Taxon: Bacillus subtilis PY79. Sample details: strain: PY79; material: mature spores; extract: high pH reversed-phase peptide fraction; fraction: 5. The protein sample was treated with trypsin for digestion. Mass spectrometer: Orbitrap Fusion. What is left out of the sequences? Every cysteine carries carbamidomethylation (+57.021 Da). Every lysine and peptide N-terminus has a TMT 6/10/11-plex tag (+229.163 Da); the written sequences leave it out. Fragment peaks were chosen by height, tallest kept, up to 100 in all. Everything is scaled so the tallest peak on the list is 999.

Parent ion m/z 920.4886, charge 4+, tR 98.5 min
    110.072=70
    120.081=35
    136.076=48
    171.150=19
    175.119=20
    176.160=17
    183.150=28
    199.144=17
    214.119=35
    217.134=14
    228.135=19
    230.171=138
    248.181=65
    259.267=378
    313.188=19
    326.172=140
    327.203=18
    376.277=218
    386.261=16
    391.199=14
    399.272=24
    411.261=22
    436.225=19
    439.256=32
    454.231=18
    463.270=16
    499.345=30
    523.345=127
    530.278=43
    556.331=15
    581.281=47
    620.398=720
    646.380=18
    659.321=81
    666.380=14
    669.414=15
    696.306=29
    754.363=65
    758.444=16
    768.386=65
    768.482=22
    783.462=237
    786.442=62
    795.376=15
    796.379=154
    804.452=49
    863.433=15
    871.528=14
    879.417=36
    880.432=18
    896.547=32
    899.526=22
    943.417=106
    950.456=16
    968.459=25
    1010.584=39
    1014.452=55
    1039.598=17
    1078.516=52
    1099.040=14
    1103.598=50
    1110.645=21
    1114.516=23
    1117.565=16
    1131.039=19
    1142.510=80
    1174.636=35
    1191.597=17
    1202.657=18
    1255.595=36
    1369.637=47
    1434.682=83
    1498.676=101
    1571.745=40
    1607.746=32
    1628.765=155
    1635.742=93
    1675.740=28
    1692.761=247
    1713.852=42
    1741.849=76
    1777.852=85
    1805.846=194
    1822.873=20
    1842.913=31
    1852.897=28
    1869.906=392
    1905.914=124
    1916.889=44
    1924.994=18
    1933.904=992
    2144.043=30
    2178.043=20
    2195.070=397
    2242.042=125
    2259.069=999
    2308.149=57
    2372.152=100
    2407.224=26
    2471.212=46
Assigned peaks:
376.28,y_1+
523.35,y_2+
620.40,y_3+
783.46,y_4+
896.55,y_5+
1010.58,y_6+
530.28,b_3+
659.32,b_4+
796.38,b_5+
943.42,b_6+
1014.45,b_7+
1142.51,b_8+
1255.60,b_9+
1369.64,b_10+
1498.68,b_11+
1635.74,b_12+
1692.76,b_13+
1805.85,b_14+
1933.90,b_15+
2144.04,b_17+
2259.07,b_18+
2372.15,b_19+
2471.21,b_20+
879.42,b_6-CH4SO+
950.46,b_7-CH4SO+
1078.52,b_8-CH4SO+
1191.60,b_9-CH4SO+
1434.68,b_11-CH4SO+
1571.75,b_12-CH4SO+
1628.77,b_13-CH4SO+
1675.74,b_13-NH3+
1741.85,b_14-CH4SO+
1869.91,b_15-CH4SO+
1916.89,b_15-NH3+
2195.07,b_18-CH4SO+
2242.04,b_18-NH3+
2308.15,b_19-CH4SO+
2407.22,b_20-CH4SO+
768.39,a_5+
1114.52,a_8+
1607.75,a_12+
1777.85,a_14+
1905.91,a_15+
171.15,internal-VV-CO
199.14,internal-VV
214.12,internal-VN
228.14,internal-IN
313.19,internal-AQI
326.17,internal-PID
327.20,internal-VNL
391.20,internal-NLY
439.26,internal-PIDL
454.23,internal-QPID
110.07,imm(H)
120.08,imm(F)
136.08,imm(Y)
230.17,tag ion
Leading candidate: GNEEHM[Oxidation]AQINEHGIQPIDLVVVNLYPFK - 99%
Modifications: oxidation on M6
Monoisotopic mass: 3677.9281 Da
Precursor mass error: -0.8 ppm
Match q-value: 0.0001
Protein: Bifunctional purine biosynthesis protein PurH (purH, P12048)
Position in protein: 80-107
Neutral mass: 3677.925 Da